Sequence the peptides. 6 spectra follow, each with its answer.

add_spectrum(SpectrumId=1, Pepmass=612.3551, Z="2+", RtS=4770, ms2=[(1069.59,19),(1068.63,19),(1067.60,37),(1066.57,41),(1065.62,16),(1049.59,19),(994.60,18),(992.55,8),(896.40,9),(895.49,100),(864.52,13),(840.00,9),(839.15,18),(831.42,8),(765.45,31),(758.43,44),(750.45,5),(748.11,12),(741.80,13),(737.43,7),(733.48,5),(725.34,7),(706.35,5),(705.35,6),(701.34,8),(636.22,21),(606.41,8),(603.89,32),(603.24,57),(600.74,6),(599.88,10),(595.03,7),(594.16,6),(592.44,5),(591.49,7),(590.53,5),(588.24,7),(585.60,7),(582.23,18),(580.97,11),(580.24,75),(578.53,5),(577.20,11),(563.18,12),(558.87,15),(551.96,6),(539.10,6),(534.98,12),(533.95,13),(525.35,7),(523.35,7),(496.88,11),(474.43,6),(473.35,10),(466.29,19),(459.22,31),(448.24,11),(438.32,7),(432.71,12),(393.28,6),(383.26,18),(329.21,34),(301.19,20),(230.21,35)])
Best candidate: (+229.16)-VHGLEVQGR 99%
Precursor error: -2.3 ppm
Explained intensity: 47%
Order not fixed by the main ion series: none
Peak labels: 459.22: y4, 230.21: y4^2+, 588.24: y5, 701.34: y6, 758.43: y7, 895.49: y8, 329.21: b1, 466.29: b2, 523.35: b3, 765.45: b5, 383.26: b5^2+, 864.52: b6, 432.71: b6^2+, 992.55: b7, 496.88: b7^2+, 1049.59: b8, 448.24: b2-H2O, 301.19: a1, 438.32: a2, 737.43: a5, 603.24: precursor-H2O^2+, 896.40: y8 13C

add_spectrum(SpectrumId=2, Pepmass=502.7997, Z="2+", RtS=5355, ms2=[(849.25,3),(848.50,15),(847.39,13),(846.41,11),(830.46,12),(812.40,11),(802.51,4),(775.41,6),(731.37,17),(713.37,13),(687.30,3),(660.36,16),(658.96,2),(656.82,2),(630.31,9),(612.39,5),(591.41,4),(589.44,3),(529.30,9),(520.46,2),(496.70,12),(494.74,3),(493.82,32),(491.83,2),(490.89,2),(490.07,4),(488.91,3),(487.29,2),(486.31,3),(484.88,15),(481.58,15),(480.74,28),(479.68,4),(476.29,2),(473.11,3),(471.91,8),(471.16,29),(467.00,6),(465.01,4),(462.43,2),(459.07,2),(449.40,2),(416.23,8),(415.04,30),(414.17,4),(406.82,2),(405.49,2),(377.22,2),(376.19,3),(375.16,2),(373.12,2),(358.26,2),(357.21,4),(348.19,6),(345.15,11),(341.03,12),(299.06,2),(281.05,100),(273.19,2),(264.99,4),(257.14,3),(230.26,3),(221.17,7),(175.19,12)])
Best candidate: (+229.16)-DAITTVR 99%
Precursor error: -1.6 ppm
Explained intensity: 31%
Order not fixed by the main ion series: none
Peak labels: 175.19: y1, 375.16: y3, 476.29: y4, 589.44: y5, 660.36: y6, 345.15: b1, 416.23: b2, 529.30: b3, 630.31: b4, 731.37: b5, 830.46: b6, 257.14: y2-NH3, 357.21: y3-H2O, 612.39: b4-H2O, 713.37: b5-H2O, 812.40: b6-H2O, 802.51: a6, 493.82: precursor-H2O^2+

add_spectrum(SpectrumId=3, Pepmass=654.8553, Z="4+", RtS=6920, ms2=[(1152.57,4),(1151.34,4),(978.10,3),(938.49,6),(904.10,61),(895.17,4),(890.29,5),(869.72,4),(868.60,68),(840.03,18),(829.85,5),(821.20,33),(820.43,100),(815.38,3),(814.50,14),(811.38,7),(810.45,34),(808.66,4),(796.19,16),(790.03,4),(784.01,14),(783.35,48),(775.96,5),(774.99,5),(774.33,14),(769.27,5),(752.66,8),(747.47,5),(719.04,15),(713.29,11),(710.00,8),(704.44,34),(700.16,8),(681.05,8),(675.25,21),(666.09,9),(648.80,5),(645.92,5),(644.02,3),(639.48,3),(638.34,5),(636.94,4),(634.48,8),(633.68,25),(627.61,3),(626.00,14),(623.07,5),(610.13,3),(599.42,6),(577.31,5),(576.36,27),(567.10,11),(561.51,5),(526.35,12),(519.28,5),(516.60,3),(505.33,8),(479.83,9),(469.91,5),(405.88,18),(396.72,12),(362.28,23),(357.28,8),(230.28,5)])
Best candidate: (+229.16)-IK(+229.16)EEYEVSELGAPHGSASVR 99%
Precursor error: -1.5 ppm
Explained intensity: 44%
Order not fixed by the main ion series: I1-E4, E6-S8, S16-R20
Peak labels: 519.28: y5, 576.36: y6, 713.29: y7, 357.28: y7^2+, 810.45: y8, 405.88: y8^2+, 938.49: y10, 469.91: y10^2+, 526.35: y11^2+, 479.83: b4^2+, 561.51: b5^2+, 719.04: b8^2+, 783.35: b9^2+, 840.03: b10^2+, 868.60: b11^2+, 904.10: b12^2+, 626.00: b6^2+ or y13-NH3^2+, 577.31: y6 13C, 811.38: y8 13C

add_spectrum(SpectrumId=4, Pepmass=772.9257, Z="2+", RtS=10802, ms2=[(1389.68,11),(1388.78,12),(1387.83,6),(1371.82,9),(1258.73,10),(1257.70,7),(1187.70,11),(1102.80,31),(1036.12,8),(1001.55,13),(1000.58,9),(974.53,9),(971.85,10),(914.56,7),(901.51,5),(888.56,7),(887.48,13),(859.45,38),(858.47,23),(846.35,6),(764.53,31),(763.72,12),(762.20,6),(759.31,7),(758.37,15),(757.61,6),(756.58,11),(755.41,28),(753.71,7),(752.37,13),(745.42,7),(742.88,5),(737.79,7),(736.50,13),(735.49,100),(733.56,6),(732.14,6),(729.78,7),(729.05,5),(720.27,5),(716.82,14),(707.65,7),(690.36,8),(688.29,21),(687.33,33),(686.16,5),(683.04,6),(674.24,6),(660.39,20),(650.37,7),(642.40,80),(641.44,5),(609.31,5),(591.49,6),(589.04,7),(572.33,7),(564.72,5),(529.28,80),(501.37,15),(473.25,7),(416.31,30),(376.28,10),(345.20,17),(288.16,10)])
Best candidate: (+229.16)-ENVDSLIQELR 90%
Precursor error: -2.6 ppm
Explained intensity: 14%
Order not fixed by the main ion series: E1-N2, S5-L6, Q8-E9, L10-R11
Peak labels: 288.16: y2, 858.47: y7, 473.25: b2, 572.33: b3, 687.33: b4, 887.48: b6, 1000.58: b7, 1257.70: b9, 641.44: y5-NH3, 763.72: precursor-H2O^2+, 888.56: b6 13C

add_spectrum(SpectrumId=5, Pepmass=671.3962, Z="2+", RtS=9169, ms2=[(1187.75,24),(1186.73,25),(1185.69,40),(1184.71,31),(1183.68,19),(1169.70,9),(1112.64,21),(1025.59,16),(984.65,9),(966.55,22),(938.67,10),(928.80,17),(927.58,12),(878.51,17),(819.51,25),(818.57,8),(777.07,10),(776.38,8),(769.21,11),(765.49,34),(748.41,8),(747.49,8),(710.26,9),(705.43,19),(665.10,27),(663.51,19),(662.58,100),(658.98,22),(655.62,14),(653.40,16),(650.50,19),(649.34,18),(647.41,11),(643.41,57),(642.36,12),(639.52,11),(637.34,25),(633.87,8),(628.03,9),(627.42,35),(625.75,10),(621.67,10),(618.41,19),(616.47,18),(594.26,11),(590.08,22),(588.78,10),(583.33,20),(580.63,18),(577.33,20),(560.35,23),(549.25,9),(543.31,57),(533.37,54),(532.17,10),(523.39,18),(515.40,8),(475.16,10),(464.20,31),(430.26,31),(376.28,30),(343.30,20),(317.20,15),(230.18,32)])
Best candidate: (+229.16)-SFLQNFK(+229.16) 99%
Precursor error: -5.9 ppm
Explained intensity: 29%
Order not fixed by the main ion series: none
Peak labels: 376.28: y1, 523.39: y2, 637.34: y3, 765.49: y4, 878.51: y5, 1025.59: y6, 317.20: b1, 464.20: b2, 577.33: b3, 705.43: b4, 819.51: b5, 966.55: b6, 747.49: y4-H2O, 748.41: y4-NH3, 662.58: precursor-H2O^2+

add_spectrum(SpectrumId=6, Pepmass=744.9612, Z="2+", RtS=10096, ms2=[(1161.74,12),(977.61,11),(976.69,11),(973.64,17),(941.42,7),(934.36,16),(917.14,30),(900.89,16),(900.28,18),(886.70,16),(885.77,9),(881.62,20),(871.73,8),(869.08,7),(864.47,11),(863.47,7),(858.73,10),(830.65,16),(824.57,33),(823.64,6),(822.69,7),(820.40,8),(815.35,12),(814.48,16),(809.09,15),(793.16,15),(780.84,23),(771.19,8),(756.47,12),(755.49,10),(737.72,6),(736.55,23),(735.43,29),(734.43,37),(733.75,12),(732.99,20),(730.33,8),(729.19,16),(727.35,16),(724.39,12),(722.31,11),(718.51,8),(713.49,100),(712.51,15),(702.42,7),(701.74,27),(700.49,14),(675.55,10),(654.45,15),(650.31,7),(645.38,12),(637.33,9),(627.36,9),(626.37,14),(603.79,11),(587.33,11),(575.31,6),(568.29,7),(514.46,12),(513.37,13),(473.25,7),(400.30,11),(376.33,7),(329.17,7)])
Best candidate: (+229.16)-VAIIEPGGFK(+229.16) 90%
Precursor error: -2.6 ppm
Explained intensity: 17%
Order not fixed by the main ion series: G7-F9
Peak labels: 376.33: y1, 637.33: y4, 734.43: y5, 863.47: y6, 976.69: y7, 329.17: b1, 400.30: b2, 513.37: b3, 626.37: b4, 755.49: b5, 824.57: a6

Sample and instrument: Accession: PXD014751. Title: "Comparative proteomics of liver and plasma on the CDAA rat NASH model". This sample is of Rattus norvegicus origin. The enzyme used for digestion was trypsin. Mass spectrometer: Orbitrap Fusion Lumos. Fragmentation method: CID. Fragment tolerance: 0.5 m/z.